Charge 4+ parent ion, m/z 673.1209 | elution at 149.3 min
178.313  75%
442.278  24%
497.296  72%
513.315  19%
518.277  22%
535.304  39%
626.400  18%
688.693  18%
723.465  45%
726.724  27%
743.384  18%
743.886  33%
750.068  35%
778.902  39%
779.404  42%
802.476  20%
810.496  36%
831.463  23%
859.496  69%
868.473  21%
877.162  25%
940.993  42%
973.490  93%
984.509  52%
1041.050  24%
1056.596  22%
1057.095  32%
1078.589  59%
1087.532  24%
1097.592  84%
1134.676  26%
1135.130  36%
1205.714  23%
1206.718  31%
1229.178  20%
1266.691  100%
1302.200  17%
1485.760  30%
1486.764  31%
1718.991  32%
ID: AFWLDVSHNRLEALPNSLLAPLGR
Confidence: confident
Modified residues: none
Formula: C123H193N35O33
Precursor error: +1.7 ppm
Explained intensity: 80%
Residues the ladder does not order: A1-W3, D5-H8, R10-E12, L14-N16, P21-G23
Assignments:
  442.278 y4
  513.315 y5
  626.400 y6
  497.296 z5
  723.465 z7
  810.496 z8
  1134.676 z11
  1205.714 z12
  802.476 z15^2+
  859.496 z16^2+
  1078.589 z20^2+
  1135.130 z21^2+
  518.277 b4
  688.693 b18^3+
  750.068 b20^3+
  535.304 c4
  973.490 c8
  1087.532 c9
  1485.760 c12
  743.384 c12^2+
  778.902 c13^2+
  940.993 c16^2+
  984.509 c17^2+
  1041.050 c18^2+
  1097.592 c19^2+
  1266.691 c23^2+
  1206.718 z12+H
  1718.991 z16+H
  779.404 c13^2+ 13C
  1486.764 c12 13C

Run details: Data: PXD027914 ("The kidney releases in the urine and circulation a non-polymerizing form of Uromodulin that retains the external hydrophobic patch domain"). The sample under study is from Homo sapiens. Experimental condition: method: Orbitrap Fusion Lumos, trypsin digest, EThcD. Enzyme: trypsin. Fragmented using EThcD.